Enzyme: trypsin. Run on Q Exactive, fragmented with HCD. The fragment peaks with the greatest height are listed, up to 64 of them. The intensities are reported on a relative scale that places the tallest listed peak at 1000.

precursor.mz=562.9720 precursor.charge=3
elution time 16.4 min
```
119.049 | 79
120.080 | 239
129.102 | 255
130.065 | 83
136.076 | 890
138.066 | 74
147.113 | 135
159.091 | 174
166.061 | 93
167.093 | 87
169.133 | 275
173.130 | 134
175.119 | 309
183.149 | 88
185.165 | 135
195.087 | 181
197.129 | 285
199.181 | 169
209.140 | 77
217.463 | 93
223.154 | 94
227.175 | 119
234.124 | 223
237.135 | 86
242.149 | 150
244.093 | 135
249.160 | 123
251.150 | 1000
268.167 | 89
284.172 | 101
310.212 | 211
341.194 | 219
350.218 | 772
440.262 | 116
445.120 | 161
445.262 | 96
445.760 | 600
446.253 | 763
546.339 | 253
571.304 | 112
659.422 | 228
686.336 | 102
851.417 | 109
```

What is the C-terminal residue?
Lysine, written K.

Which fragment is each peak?
129.102  y1-H2O
147.113  y1
223.154  a2
251.150  b2
284.172  y2
310.212  int. PVL
341.194  y3
350.218  b3
440.262  y4
546.339  b5
571.304  y5
659.422  b6
686.336  y6

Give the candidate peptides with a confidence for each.
LHVPVLVNEDMVGHK [confident]

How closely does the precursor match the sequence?
Compared with the calculated m/z (562.9714), the error amounts to +1.1 ppm.

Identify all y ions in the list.
y1, y2, y3, y4, y5 and y6.

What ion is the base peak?
The ion observed at m/z 251.150 is b2. It represents the first 2 residues (LH), charge 1+.

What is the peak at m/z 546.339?
The ion observed at m/z 546.339 is b5. It represents the first 5 residues (LHVPV), charge 1+.